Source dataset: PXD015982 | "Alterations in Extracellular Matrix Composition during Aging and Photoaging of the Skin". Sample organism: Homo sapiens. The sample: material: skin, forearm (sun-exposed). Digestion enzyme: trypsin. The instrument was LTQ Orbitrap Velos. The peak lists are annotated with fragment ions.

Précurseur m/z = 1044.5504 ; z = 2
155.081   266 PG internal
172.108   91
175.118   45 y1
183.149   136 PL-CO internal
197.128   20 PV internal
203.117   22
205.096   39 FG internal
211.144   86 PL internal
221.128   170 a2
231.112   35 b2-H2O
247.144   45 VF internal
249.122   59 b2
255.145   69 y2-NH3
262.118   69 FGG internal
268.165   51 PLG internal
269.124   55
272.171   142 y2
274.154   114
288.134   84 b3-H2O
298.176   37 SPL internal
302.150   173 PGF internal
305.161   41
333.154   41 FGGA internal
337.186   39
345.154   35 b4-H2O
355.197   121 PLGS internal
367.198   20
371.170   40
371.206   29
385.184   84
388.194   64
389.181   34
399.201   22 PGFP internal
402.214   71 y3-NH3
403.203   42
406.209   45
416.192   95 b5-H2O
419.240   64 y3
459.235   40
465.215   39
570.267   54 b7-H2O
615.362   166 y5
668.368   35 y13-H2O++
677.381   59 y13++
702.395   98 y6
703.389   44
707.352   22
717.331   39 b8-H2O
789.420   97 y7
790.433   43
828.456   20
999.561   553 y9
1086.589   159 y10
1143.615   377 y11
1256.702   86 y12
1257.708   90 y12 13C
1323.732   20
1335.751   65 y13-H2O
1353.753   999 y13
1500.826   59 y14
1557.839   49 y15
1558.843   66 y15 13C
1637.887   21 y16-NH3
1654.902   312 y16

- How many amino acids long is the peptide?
  It has 21 residues.

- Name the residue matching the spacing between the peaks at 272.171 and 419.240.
  It works out to 147.069, which fits phenylalanine (F) (residue mass 147.068).

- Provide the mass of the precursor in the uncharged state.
  2087.086 Da, where the mass equals 2 times (m/z − 1.00728).

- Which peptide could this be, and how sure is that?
    TFGGAPGFPLGSPLSSPVFPR (confidence 99%)